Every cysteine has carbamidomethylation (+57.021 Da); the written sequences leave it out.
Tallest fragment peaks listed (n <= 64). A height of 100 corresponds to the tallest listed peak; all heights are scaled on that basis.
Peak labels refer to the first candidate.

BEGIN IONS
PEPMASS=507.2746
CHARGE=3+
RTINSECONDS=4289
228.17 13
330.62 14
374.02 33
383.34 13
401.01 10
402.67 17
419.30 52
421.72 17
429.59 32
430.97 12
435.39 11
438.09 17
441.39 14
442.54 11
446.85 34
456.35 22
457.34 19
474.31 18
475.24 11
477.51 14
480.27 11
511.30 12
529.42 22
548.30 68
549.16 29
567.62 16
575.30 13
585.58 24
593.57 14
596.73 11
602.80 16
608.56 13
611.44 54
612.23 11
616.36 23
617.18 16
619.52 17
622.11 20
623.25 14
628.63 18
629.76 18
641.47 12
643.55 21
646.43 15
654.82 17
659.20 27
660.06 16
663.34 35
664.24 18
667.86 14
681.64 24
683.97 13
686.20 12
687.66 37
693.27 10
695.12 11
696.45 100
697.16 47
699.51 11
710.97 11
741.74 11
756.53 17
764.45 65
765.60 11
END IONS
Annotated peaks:
419.30 y3
548.30 y4
663.34 y5
764.45 y6
446.85 y7^2+
611.44 y10^2+
667.86 y11^2+
696.45 y12^2+
529.42 b5
756.53 b7
429.59 b8^2+
549.16 y4 13C
664.24 y5 13C
765.60 y6 13C
Top hit: KGLTEVKTDEFPR
Confidence: high, 99%
Mods: none; Formula: C67H110N18O22; Theoretical neutral mass: 1518.8042 Da; Explained intensity: 40%; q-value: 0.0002; From protein: Acetyl-CoA acetyltransferase 2 (ACAT2, Q17QI3); Protein positions: 211-223; Organism: Bos taurus; Precursor neutral mass: 1518.802 Da; Order not fixed by the main ion series: T4-E5, F11-R13

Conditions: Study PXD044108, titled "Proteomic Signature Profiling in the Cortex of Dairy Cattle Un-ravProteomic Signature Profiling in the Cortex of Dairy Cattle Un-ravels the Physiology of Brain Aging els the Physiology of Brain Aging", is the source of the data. In terms of species, the sample is from Bos taurus. Sample conditions: material: brain cortex; health: healthy; treatment: adult (7-12 years). Digested with trypsin. Instrument and fragmentation method: LTQ Orbitrap, CID. Fragment tolerance: 0.5 m/z.